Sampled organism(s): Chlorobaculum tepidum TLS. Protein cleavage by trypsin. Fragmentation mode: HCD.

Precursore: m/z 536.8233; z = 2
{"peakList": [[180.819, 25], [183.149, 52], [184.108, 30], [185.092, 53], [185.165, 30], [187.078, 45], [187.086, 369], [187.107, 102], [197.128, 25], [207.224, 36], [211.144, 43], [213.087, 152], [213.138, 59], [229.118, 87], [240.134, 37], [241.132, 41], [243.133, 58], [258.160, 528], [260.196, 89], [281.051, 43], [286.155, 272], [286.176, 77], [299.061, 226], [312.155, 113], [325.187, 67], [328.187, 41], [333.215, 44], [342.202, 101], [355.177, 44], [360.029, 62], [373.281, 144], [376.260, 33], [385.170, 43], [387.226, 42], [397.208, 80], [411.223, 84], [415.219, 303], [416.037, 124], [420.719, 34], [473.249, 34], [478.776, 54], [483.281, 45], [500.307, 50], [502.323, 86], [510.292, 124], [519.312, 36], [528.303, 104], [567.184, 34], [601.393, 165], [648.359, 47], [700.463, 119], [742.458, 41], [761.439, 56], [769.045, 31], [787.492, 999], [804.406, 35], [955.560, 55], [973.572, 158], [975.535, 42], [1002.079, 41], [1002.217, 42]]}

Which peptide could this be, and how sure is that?
VWSVVELLK (99%)

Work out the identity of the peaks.
- internal-SV, 187.11
- internal-VE, 229.12
- internal-EL, 243.13
- a(2), 258.16
- y(2), 260.20
- b(2), 286.16
- internal-SVV, 286.18
- internal-VVE, 328.19
- internal-VEL, 342.20
- b(3)-H2O, 355.18
- y(3), 373.28
- internal-SVVE, 415.22
- y(8)-NH3(2+), 478.78
- y(4), 502.32
- y(5), 601.39
- y(6), 700.46
- y(7), 787.49
- y(8)-H2O, 955.56
- y(8), 973.57